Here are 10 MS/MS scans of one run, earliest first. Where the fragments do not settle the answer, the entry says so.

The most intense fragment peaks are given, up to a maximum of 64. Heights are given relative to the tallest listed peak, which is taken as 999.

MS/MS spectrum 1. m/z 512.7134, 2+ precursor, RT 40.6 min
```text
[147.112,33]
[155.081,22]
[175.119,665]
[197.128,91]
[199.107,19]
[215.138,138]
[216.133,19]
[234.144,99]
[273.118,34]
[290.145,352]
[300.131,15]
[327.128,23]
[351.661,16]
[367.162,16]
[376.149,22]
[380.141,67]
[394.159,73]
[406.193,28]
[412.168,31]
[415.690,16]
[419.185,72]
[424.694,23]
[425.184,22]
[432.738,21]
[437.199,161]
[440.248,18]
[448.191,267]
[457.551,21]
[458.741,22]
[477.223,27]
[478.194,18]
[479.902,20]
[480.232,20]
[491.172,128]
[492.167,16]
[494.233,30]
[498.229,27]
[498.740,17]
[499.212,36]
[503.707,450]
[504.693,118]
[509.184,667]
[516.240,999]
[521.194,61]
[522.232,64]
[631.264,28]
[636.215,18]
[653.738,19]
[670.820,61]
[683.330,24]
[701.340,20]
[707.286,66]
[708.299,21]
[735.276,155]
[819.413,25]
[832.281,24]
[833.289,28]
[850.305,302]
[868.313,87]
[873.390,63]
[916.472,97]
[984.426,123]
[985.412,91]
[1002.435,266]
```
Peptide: EIEDPEDR with a sodium ion in place of a proton (+21.982 Da); the site is not settled
Confidence in the match: 90%
Next best: none close
Peak labels: y1+ at 175.119 | y2-NH3+ at 273.118 | y2+ at 290.145 | b3-H2O+ at 376.149 | b3+ at 394.159 | y3+ at 419.185 | y7++ at 437.199 | b4-H2O+ at 491.172 | y4-H2O+ at 498.229 | y4-NH3+ at 499.212 | p-H2O++ at 503.707 | b4+ at 509.184 | y4+ at 516.240 | y5+ at 631.264 | a6+ at 707.286 | b6+ at 735.276 | b7+ at 850.305 | y7+ at 873.390

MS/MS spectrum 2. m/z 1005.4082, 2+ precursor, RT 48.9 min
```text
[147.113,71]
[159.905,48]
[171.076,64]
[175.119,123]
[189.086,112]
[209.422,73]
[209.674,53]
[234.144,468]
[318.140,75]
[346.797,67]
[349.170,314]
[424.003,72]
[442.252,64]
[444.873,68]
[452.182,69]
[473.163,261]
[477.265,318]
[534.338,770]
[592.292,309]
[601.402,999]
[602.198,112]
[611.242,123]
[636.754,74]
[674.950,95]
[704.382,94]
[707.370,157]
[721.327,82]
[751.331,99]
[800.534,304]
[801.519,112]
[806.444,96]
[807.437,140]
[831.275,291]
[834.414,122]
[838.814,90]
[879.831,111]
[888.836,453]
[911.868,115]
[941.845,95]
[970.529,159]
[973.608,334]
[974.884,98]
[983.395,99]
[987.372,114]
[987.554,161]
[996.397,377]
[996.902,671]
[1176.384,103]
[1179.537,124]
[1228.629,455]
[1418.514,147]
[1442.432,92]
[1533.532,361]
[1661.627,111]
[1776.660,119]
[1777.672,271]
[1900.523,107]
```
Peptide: TSFDENDSEELEDKDSK with a sodium ion in place of a proton (+21.982 Da) (unlocalised)
Confidence in the match: 90%
Next best: none close
Peak labels: y1+ at 147.113 | b2-H2O+ at 171.076 | b2+ at 189.086 | y2+ at 234.144 | b3-H2O+ at 318.140 | y3+ at 349.170 | b4+ at 473.163 | y4+ at 477.265 | y5+ at 592.292 | b5+ at 602.198 | y6+ at 721.327 | b7+ at 831.275 | y7+ at 834.414 | b15-H2O++ at 879.831 | b15++ at 888.836 | p-H2O++ at 996.397 | p-NH3++ at 996.902 | b10+ at 1176.384 | y10+ at 1179.537 | b12+ at 1418.514 | b13+ at 1533.532 | b14+ at 1661.627 | b15+ at 1776.660

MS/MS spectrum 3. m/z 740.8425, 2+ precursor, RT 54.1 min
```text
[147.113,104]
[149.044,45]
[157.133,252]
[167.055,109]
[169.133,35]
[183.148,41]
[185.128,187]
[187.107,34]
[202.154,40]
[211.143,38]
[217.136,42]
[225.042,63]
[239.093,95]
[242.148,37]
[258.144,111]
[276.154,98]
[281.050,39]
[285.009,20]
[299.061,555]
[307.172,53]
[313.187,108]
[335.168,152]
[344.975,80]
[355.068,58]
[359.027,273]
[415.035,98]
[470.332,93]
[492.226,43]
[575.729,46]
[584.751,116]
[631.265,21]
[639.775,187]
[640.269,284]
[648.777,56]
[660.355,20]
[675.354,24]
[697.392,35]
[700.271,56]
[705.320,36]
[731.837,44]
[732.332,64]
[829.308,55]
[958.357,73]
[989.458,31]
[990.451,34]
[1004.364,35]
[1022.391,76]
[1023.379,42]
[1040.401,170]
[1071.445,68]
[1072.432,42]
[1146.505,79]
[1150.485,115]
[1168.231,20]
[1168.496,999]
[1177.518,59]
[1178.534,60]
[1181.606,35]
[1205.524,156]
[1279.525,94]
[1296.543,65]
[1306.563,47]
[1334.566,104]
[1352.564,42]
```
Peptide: ALQPLEEGESEEK + a sodium ion in place of a proton (+21.982 Da) (site open)
Confidence in the match: 90%
Next best: none close
Peak labels: y1+ at 147.113 | a2+ at 157.133 | internal PL-CO at 183.148 | b2+ at 185.128 | internal PL at 211.143 | internal LQ at 242.148 | y2-H2O+ at 258.144 | y2+ at 276.154 | b3+ at 313.187 | y4+ at 492.226 | y10++ at 584.751 | y11-H2O++ at 639.775 | y11-NH3++ at 640.269 | y11++ at 648.777 | y6+ at 700.271 | y12++ at 705.320 | p-H2O++ at 731.837 | p-NH3++ at 732.332 | y7+ at 829.308 | y8+ at 958.357 | b9+ at 989.458 | y9+ at 1071.445 | y10-H2O+ at 1150.485 | y10+ at 1168.496 | b11+ at 1205.524 | y11-NH3+ at 1279.525 | y11+ at 1296.543 | b12+ at 1334.566

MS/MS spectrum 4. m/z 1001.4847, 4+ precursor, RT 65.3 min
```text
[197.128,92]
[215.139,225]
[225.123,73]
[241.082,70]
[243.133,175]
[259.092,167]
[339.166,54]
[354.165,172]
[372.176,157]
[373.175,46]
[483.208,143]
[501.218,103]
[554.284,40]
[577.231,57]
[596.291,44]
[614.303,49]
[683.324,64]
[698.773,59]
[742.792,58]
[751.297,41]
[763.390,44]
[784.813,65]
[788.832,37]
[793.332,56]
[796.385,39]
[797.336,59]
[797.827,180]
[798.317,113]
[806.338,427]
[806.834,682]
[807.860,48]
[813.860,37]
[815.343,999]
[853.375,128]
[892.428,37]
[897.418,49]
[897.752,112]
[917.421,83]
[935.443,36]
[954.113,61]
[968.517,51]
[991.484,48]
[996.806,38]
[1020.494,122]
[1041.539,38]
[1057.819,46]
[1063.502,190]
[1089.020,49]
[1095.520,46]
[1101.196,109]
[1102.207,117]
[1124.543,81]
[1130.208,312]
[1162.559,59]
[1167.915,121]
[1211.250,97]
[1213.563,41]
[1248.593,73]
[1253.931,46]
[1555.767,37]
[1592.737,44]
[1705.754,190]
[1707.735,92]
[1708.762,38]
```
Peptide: ELEELSLEAQGIGADRDAATVKPTENNEEESASKQDK isolated at M+1
Confidence in the match: 90%
Next best: none close
Order not shown by the fragments: E1-L2, G11-I12, G13-D15, R16-V21, P23-E29, S31-K37
Peak labels: a2+ at 215.139 | b2-H2O+ at 225.123 | b2+ at 243.133 | b3-H2O+ at 354.165 | b3+ at 372.176 | y3-NH3+ at 373.175 | b4-H2O+ at 483.208 | b4+ at 501.218 | b5-H2O+ at 596.291 | b5+ at 614.303 | b6-H2O+ at 683.324 | y7+ at 763.390 | y15++ at 853.375 | y8+ at 892.428 | y25+++ at 897.418 | y25+++ M+1 at 897.752 | y16++ at 917.421 | y27+++ at 954.113 | y28+++ at 996.806 | y29+++ at 1020.494 | y30+++ at 1063.502 | y31+++ at 1101.196 | b10-H2O+ at 1124.543 | y32+++ at 1130.208 | y33+++ at 1167.915 | y35+++ at 1253.931 | b15+ at 1555.767 | y15+ at 1705.754

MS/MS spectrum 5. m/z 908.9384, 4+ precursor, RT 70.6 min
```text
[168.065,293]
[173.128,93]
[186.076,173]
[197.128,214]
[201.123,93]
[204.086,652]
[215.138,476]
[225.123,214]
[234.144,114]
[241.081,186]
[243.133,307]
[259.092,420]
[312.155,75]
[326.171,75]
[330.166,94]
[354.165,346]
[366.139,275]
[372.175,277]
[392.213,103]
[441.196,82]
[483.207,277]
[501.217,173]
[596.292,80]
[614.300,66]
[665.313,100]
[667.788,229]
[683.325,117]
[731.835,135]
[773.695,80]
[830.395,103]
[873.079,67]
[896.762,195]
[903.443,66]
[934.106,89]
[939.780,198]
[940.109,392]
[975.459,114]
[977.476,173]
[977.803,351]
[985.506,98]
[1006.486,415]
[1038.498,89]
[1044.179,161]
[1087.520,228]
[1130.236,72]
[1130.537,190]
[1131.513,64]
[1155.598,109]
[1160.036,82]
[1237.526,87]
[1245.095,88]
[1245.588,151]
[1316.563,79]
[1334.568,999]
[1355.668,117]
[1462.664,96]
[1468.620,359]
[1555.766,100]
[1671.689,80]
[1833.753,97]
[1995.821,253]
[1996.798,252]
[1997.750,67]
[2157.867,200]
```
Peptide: ELEELSLEAQGIGADRDAATVKPTENNEEESASK isolated at M+2
Confidence in the match: 98%
Next best: none close
Order not shown by the fragments: E1-L2, G11-I12, A14-D15, R16-V21, T24-E30, S31-A32, S33-K34
Peak labels: internal LS-CO at 173.128 | internal LS at 201.123 | a2+ at 215.138 | b2-H2O+ at 225.123 | y2+ at 234.144 | internal EE-H2O at 241.081 | b2+ at 243.133 | internal EE at 259.092 | internal ELS-H2O at 312.155 | internal ELS at 330.166 | b3-H2O+ at 354.165 | b3+ at 372.175 | y4+ at 392.213 | b4-H2O+ at 483.207 | b4+ at 501.217 | b5-H2O+ at 596.292 | b5+ at 614.300 | y12++ at 667.788 | b6-H2O+ at 683.325 | y13++ at 731.835 | y22+++ at 773.695 | y24+++ at 830.395 | y25+++ at 873.079 | y26+++ at 896.762 | y27+++ at 939.780 | y27+++ M+1 at 940.109 | y28+++ at 977.476 | y28+++ M+1 at 977.803 | y29+++ at 1006.486 | y19++ at 1038.498 | y30+++ at 1044.179 | y21++ at 1131.513 | y22++ at 1160.036 | y11+ at 1237.526 | y24++ at 1245.095 | y24++ M+1 at 1245.588 | y12-H2O+ at 1316.563 | y12+ at 1334.568 | y13+ at 1462.664 | b15+ at 1555.766

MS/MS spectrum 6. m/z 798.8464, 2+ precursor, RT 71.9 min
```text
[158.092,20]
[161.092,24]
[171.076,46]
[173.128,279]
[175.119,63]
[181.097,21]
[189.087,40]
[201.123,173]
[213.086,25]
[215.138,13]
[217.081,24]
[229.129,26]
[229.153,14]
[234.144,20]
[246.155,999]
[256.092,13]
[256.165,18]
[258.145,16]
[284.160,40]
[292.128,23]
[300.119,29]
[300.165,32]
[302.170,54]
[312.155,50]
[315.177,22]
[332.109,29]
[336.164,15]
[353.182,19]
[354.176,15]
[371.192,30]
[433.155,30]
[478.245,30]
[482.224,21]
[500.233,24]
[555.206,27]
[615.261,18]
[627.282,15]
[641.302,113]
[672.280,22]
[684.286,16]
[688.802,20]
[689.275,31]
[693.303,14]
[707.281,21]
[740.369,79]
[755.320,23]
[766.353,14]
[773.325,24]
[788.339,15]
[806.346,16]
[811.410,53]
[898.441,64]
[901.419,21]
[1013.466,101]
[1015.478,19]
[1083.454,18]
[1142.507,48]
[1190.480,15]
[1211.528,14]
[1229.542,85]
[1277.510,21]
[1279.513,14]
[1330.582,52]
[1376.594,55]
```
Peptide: SLTSEDSAVYYC(diox)AR
Confidence in the match: 85%
Next best: anything else 15%
Order not shown by the fragments: S1-L2, S4-A8, Y10-C12
Peak labels: y1-NH3+ at 158.092 | internal TS-CO at 161.092 | internal TS-H2O at 171.076 | a2+ at 173.128 | y1+ at 175.119 | internal TS at 189.087 | b2+ at 201.123 | internal LT at 215.138 | internal SE at 217.081 | y2-NH3+ at 229.129 | y2+ at 246.155 | internal SAV at 258.145 | b3-H2O+ at 284.160 | b3+ at 302.170 | internal SED at 332.109 | b4-H2O+ at 371.192 | internal TSED at 433.155 | b5-H2O+ at 500.233 | b6-H2O+ at 615.261 | y5+ at 707.281 | b8-H2O+ at 773.325 | y6+ at 806.346 | y10-H2O+ at 1190.480 | y11-H2O+ at 1277.510

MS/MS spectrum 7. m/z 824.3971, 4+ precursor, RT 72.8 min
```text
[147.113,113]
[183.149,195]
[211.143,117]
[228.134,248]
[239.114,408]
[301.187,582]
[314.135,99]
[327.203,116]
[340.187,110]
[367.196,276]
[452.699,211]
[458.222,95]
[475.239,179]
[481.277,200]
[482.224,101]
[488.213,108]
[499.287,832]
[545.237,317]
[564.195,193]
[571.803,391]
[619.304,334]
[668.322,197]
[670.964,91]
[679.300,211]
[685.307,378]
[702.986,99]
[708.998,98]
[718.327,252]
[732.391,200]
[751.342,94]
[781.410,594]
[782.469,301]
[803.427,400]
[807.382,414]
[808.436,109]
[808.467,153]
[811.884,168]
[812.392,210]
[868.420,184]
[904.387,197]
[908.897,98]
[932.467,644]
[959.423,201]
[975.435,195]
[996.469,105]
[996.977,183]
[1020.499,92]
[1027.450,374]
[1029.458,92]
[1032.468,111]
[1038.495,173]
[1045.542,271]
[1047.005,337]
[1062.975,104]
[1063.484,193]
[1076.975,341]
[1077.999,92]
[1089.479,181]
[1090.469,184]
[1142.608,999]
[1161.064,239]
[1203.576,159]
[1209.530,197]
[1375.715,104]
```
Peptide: unknown

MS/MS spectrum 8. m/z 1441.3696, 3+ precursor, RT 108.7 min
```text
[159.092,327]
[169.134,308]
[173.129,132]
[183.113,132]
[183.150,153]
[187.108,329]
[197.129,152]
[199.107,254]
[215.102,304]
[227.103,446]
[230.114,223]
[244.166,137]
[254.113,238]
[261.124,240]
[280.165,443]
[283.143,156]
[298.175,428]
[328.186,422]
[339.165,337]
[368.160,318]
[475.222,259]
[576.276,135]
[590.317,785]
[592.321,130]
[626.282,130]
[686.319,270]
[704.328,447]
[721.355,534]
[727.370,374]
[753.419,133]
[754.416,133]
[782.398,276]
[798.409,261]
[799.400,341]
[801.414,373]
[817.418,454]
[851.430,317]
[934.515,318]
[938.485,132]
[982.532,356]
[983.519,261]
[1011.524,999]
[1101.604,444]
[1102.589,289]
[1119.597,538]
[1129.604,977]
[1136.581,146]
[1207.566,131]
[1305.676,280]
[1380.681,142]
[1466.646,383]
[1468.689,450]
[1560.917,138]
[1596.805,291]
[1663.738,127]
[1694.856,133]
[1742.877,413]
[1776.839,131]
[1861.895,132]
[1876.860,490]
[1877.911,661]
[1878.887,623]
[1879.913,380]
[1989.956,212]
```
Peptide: EEQVISLGPQVAEGENVFGVCHIFASFNDTFVHVTDLSGK isolated at M+2
Confidence in the match: 15%
Next best: EEQVISLGPQVAEGEN(deam)VFGVCHIFASFNDTFVHVTDLSGK isolated at M+1 15%; EEQVISLGPQVAEGENVFGVCHIFASFN(deam)DTFVHVTDLSGK isolated at M+1 10%; anything else 60%
Deamidation and a 13C precursor both add about 1 Da.
Peak labels (first sequence): y2-NH3+ at 187.108 | b7-NH3+ at 782.398 | y9-NH3+ at 938.485 | y10+ at 1102.589 | b13+ at 1380.681

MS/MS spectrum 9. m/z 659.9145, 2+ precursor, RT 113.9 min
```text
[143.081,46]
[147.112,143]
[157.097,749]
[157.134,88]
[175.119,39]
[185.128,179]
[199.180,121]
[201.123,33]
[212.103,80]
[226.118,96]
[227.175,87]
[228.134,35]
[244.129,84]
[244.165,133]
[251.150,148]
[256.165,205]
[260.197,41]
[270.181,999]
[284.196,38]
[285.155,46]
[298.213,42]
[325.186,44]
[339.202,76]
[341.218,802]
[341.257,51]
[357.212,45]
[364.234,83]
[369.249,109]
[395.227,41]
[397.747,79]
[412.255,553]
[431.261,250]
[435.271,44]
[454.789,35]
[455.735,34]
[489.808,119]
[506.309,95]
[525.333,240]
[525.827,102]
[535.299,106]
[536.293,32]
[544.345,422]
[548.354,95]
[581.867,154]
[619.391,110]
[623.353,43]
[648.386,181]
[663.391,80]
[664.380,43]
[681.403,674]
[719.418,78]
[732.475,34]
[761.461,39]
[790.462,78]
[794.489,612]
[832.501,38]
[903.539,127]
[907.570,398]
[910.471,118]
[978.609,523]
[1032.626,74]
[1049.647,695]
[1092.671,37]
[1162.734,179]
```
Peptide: (carb)-ILAAILHLGNLK
Confidence in the match: 90%
Next best: none close
Order not shown by the fragments: G9-N10
Peak labels: internal AA at 143.081 | y1+ at 147.112 | b1+ at 157.097 | internal LA-CO at 157.134 | internal LA at 185.128 | internal IL-CO at 199.180 | internal IL at 227.175 | internal NL at 228.134 | internal LH at 251.150 | internal LAA at 256.165 | y2+ at 260.197 | b2+ at 270.181 | internal LGN at 285.155 | internal AIL at 298.213 | b3+ at 341.218 | y3-NH3+ at 357.212 | internal ILH at 364.234 | internal LAAI at 369.249 | y7++ at 397.747 | b4+ at 412.255 | y4+ at 431.261 | internal AILH at 435.271 | y9++ at 489.808 | b5+ at 525.333 | y5+ at 544.345 | y11++ at 581.867 | y6-NH3+ at 664.380 | y6+ at 681.403 | y7+ at 794.489 | y8+ at 907.570 | y9+ at 978.609 | y10-NH3+ at 1032.626 | y10+ at 1049.647 | y11+ at 1162.734

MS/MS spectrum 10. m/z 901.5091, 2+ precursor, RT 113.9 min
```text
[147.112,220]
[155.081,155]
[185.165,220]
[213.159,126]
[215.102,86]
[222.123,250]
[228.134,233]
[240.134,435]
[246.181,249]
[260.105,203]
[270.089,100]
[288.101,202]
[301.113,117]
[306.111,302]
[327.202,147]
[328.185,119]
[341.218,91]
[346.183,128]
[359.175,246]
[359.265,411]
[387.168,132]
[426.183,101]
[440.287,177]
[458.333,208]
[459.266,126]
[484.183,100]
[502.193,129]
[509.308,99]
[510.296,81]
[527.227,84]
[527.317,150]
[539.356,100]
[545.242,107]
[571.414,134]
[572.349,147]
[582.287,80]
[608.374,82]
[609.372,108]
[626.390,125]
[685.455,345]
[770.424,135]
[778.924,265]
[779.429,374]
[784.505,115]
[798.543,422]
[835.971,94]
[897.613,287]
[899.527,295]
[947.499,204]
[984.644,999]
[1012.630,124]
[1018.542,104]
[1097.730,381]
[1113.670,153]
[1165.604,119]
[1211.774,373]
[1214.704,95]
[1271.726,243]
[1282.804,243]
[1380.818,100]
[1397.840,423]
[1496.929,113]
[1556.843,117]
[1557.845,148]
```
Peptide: GC(diox)IVDANLSVLNLVIVK
Confidence in the match: 85%
Next best: anything else 15%
Order not shown by the fragments: G1-I3
Peak labels: y1+ at 147.112 | internal IV-CO at 185.165 | internal IV at 213.159 | internal VD at 215.102 | internal NL at 228.134 | y2+ at 246.181 | b3-H2O+ at 288.101 | internal DAN at 301.113 | b3+ at 306.111 | internal VLN at 327.202 | internal IVD at 328.185 | internal LNL at 341.218 | y3+ at 359.265 | b4-H2O+ at 387.168 | internal VLNL at 440.287 | y4+ at 458.333 | b5-H2O+ at 502.193 | y5+ at 571.414 | y6+ at 685.455 | y7+ at 798.543 | y8+ at 897.613 | y9+ at 984.644 | y10+ at 1097.730 | y11+ at 1211.774 | y12+ at 1282.804 | y13-NH3+ at 1380.818 | y13+ at 1397.840 | b15+ at 1556.843 | b15+ M+1 at 1557.845

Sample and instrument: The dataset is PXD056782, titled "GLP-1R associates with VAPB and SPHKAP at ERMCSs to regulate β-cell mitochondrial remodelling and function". In terms of species, the sample is from Rattus norvegicus. The study asks how the activated GLP-1 receptor in pancreatic beta cells links to mitochondrial remodelling. Anti-FLAG co-immunoprecipitates from rat INS-1 832/3 cells stably expressing SNAP/FLAG-tagged human GLP-1R were analysed by label-free LC-MS/MS to define receptor interactors under vehicle versus brief agonist stimulation. Sample conditions: material: beta cell line (insulinoma cells); extract: anti-FLAG co-immunoprecipitate, on-bead tryptic digest. Enzyme: trypsin. Instrument: Q Exactive (fragmentation by HCD).